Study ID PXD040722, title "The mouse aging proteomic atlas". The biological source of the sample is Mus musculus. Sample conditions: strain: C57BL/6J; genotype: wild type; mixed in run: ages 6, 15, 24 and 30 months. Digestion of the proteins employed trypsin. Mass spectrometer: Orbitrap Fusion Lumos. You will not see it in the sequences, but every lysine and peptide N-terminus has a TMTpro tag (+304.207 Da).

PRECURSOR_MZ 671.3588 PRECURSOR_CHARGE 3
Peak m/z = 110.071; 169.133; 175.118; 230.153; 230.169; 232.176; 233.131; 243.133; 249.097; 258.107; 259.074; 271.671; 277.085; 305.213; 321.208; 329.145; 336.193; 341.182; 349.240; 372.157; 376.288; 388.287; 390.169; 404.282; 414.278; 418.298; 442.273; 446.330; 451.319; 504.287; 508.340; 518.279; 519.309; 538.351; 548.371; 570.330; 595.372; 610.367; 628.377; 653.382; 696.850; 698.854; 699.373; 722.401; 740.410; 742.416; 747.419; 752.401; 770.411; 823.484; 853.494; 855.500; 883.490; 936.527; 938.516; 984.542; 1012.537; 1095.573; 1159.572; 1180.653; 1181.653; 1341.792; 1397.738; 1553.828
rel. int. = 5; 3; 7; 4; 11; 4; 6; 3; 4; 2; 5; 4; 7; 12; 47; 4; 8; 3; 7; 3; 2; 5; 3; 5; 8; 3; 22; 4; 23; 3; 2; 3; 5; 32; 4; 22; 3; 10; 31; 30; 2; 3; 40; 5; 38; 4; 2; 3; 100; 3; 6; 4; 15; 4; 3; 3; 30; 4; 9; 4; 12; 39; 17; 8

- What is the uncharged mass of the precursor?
  2011.055 Da [(m/z − 1.00728) × 3].

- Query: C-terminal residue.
  K (lysine).

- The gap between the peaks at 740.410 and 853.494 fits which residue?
  The two peaks differ by 113.084; this matches leucine or isoleucine (L/I), residue mass 113.084.

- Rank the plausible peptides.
  HQEALEM[Oxidation]ISN[Deamidated]SK [99%]

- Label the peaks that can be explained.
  [(110.071, "imm. H"), (243.133, "internal-LE"), (258.107, "internal-QE"), (259.074, "internal-EM[Oxidation]-H2O"), (277.085, "internal-EM[Oxidation]"), (305.213, "intact tag"), (329.145, "internal-QEA"), (341.182, "b3-H2O++"), (372.157, "internal-LEM[Oxidation]-H2O"), (390.169, "internal-LEM[Oxidation]"), (414.278, "a1"), (442.273, "b1"), (451.319, "y1"), (538.351, "y2"), (570.330, "b2"), (653.382, "y3"), (699.373, "b3"), (722.401, "y4-H2O"), (740.410, "y4"), (742.416, "a4"), (752.401, "b4-H2O"), (770.411, "b4"), (853.494, "y5"), (855.500, "a5"), (883.490, "b5"), (936.527, "y6-CH4SO"), (984.542, "a6"), (1012.537, "b6"), (1095.573, "b7-CH4SO"), (1159.572, "b7")]